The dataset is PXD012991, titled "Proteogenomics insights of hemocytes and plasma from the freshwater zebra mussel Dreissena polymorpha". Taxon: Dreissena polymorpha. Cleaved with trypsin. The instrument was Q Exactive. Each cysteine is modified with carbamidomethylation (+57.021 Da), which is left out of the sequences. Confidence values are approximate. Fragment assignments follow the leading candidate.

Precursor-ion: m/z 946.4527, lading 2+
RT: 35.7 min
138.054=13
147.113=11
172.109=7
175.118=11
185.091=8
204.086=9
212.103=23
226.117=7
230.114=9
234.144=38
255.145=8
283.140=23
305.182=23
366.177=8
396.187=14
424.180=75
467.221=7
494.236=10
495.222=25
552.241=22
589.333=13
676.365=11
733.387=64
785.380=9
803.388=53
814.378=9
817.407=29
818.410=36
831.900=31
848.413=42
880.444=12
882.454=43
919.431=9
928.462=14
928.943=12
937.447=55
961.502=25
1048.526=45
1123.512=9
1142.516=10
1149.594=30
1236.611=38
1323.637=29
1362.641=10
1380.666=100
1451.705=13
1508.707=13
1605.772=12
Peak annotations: 147.113 -> y1 | 234.144 -> y2 | 305.182 -> y3 | 589.333 -> y7 | 676.365 -> y8 | 733.387 -> y9 | 848.413 -> y10 | 961.502 -> y11 | 1048.526 -> y12 | 1149.594 -> y13 | 1236.611 -> y14 | 1323.637 -> y15 | 1380.666 -> y16 | 1451.705 -> y17 | 1508.707 -> y18 | 1605.772 -> y19 | 803.388 -> y19++ | 831.900 -> y20++ | 230.114 -> b2 | 1362.641 -> y16-H2O | 212.103 -> b2-H2O | 366.177 -> b4-H2O | 424.180 -> b5-NH3 | 494.236 -> b6-H2O | 495.222 -> b6-NH3 | 552.241 -> b7-NH3 | 1142.516 -> b13-NH3 | 937.447 -> parent-H2O++ | 226.117 -> int PGA | 283.140 -> int GPGA
Putative IDs:
* QTGPGAGSSTSLDGSGGGLASK	99%
Error: -0.6 ppm | Neutral mass: 1890.891 Da